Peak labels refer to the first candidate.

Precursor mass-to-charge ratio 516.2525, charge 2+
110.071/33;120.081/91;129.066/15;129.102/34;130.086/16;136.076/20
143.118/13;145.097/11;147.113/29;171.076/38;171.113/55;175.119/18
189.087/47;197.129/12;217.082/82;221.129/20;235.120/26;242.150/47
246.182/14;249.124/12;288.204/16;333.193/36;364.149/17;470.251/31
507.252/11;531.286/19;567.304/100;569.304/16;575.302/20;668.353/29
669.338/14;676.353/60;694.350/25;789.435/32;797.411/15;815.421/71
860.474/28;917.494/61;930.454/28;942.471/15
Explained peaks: [(147.113, "y(1)"), (333.193, "y(2)"), (470.251, "y(3)"), (567.304, "y(4)"), (668.353, "y(5)"), (815.421, "y(6)"), (930.454, "y(7)"), (217.082, "b(2)"), (364.149, "b(3)"), (129.102, "y(1)-H2O"), (130.086, "y(1)-NH3"), (797.411, "y(6)-H2O"), (189.087, "a(2)"), (221.129, "internal FT-CO"), (235.120, "internal PH"), (249.124, "internal FT"), (110.071, "immonium H"), (120.081, "immonium F")]
Candidate: TDFTPHWK (prob. 99%)
Mods: none
Elemental formula: C49H66N12O13
Monoisotopic mass: 1030.4872 Da
Mass error: +3.1 ppm
Intensity explained: 56%
Bond coverage: 7 of 7
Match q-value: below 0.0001
Protein match: Transcriptional repressor p66-beta (Gatad2b, Q8VHR5)
Protein positions: 426-433
Probably co-isolated: LGALTAEEVK [z=2] - b(2) 171.113, b(3) 242.150, y(2) 246.182, y(5) 575.302, y(6) 676.353, y(7) 789.435, y(8) 860.474, y(9) 917.494

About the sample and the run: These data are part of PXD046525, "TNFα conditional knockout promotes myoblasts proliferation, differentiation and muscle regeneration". Species of origin: Mus musculus. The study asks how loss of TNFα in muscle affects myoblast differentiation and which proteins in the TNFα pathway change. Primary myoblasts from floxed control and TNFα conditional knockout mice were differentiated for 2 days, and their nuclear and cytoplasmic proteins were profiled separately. Recorded for this sample: material: primary myoblasts; genotype: floxed control (Tnf flox); time: 2 days differentiation; extract: nuclear protein fraction. Proteins were subjected to digestion with trypsin. These are HCD spectra acquired on Orbitrap Exploris 480.